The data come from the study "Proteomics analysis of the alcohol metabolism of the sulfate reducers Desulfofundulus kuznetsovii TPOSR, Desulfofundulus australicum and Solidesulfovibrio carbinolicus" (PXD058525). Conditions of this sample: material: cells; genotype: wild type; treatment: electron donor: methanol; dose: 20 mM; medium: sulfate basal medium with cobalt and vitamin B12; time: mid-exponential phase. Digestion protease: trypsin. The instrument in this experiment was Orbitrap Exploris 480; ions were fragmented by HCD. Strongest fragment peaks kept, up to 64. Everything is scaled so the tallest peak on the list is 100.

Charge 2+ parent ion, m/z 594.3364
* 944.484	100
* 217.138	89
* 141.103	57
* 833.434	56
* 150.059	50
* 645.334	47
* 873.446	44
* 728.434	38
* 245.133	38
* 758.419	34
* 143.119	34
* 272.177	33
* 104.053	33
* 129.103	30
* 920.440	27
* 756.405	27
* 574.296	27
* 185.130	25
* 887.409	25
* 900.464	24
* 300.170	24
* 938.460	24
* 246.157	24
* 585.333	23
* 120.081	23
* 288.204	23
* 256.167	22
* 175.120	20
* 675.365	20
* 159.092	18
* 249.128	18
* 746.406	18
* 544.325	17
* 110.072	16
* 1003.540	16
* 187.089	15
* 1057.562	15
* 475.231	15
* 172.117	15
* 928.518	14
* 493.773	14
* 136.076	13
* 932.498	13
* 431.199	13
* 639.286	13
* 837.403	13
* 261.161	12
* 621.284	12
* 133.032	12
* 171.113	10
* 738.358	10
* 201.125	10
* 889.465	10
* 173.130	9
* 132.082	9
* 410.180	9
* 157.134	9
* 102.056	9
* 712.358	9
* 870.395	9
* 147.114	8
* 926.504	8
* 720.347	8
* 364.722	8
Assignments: {"y1 +R": 175.120, "y2 +A": 246.157, "y6": 544.325, "y7 +M": 675.365, "y8 +A": 746.406, "y9 +S": 833.434, "y10 +V": 932.498, "y11 +A": 1003.540, "b2 +LA": 185.130, "b3 +A": 256.167, "y3-NH3": 300.170, "a2": 157.134, "parent-H2O++": 585.333, "M immonium": 104.053}
Hits: {"LAAVSAMGIGAAR": "99%"}
Monoisotopic mass: 1186.6492 Da
Bonds covered: 8 of 12
Neutral mass: 1186.658 Da